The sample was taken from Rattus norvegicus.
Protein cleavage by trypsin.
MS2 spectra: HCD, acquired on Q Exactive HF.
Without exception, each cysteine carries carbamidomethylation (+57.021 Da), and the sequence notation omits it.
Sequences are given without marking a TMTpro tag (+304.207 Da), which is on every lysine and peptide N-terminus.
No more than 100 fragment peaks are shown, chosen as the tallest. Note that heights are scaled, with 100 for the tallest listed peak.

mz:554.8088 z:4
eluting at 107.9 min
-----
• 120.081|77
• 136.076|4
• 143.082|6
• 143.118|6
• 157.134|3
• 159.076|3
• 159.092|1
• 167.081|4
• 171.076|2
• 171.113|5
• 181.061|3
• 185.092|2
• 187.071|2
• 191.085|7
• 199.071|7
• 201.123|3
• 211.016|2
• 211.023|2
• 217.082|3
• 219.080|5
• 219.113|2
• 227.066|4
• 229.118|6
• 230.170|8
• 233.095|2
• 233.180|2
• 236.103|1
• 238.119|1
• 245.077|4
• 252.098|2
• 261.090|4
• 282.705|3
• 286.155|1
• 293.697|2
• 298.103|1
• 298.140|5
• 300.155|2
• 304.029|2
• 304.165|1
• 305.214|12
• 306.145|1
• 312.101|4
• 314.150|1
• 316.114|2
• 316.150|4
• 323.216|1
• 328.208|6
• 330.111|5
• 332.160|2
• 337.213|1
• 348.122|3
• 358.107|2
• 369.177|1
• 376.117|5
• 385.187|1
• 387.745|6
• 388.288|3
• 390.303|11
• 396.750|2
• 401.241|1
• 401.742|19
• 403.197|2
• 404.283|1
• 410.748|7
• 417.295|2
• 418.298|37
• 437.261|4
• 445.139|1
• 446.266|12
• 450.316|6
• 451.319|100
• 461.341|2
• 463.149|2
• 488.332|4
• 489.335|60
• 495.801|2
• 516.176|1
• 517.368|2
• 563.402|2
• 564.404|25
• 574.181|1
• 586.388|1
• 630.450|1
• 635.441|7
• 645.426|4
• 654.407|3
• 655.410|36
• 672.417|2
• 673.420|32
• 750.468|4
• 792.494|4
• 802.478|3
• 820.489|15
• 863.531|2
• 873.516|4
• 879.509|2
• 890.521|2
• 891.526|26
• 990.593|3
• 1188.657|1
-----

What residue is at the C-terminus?
K (lysine).

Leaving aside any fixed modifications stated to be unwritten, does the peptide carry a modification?
None to report.

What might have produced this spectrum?
1) IAPSFAVESMEDALK (confidence 99%)

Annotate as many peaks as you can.
451.319 y1, 120.081 immonium F, 489.335 b2, 418.298 b1, 655.410 b4-H2O, 673.420 b4, 891.526 b6, 564.404 y2, 820.489 b5, 305.214 intact tag, 390.303 a1, 191.085 internal SM-CO, 635.441 y3, 199.071 internal ES-H2O, 229.118 internal VE, 143.118 internal AV-CO, 376.117 internal MED, 219.080 internal SM, 171.113 internal AV, 298.140 internal VES-H2O, 330.111 internal ESM-H2O, 261.090 internal ME, 873.516 b6-H2O, 245.077 internal ED, 750.468 y4, 167.081 internal PS-H2O, 316.150 internal VES, 227.066 internal ED-H2O, 645.426 a4, 792.494 a5, 217.082 internal ES, 990.593 b7, 802.478 b5-H2O, 201.123 internal VE-CO, 348.122 internal ESM, 282.705 y2^2, 159.076 internal DA-CO, 219.113 internal FA, 463.149 internal SMED, 461.341 a2, 316.114 internal EDA, 187.071 internal DA, 233.095 internal ME-CO, 358.107 internal MED-H2O, 185.092 internal PS, 879.509 y5, 300.155 internal AVE, 403.197 internal APSF, 332.160 internal PSF, 863.531 a6, 1188.657 b9-H2O, 314.150 internal PSF-H2O, 298.103 internal EDA-H2O, 586.388 b3, 306.145 internal SFA

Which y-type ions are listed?
y1, y2, y3, y4 and y5.

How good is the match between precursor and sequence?
m/z calculated: 554.8087. Resulting error: +0.2 ppm.

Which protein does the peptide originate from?
Carbamoyl-phosphate synthase [ammonia], mitochondrial (Cps1, P07756), residues 561 to 575.